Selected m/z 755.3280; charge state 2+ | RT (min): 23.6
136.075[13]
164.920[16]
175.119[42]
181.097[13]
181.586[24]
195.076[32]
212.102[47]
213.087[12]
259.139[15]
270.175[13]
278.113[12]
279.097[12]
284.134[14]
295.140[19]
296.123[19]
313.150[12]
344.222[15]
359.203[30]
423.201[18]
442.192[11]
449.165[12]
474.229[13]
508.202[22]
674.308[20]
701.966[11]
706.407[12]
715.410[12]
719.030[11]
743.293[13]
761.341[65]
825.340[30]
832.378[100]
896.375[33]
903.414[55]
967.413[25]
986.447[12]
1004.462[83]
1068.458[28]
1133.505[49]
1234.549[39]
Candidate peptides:
- NPTETAASAEDM[Oxidation]TR: almost certain
Theoretical neutral mass: 1508.6413 Da; Precursor mass error: +0.1 ppm; Matched intensity: 76%; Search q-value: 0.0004; Stretches of unproven order: N1-P2, S8-D11, M12-T13
Assigned peaks:
mz,ion
832.378,y8-CH4SO
1004.462,y10-CH4SO
761.341,y7-CH4SO
903.414,y9-CH4SO
1133.505,y11-CH4SO
212.102,b2
175.119,y1
1234.549,y12-CH4SO
896.375,y8
195.076,b2-NH3
825.340,y7
359.203,y3-CH4SO
1068.458,y10
967.413,y9
674.308,y6-CH4SO
295.140,b3-H2O
296.123,b3-NH3
423.201,y3
259.139,y2-NH3
474.229,y4-CH4SO
313.150,b3
442.192,b4

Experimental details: The sample derives from Mus musculus. Recorded for this sample: material: chondrocytes; extract: total protein (unenriched); fraction: 01. Proteins were proteolysed with trypsin. Instrument: Orbitrap Fusion Lumos.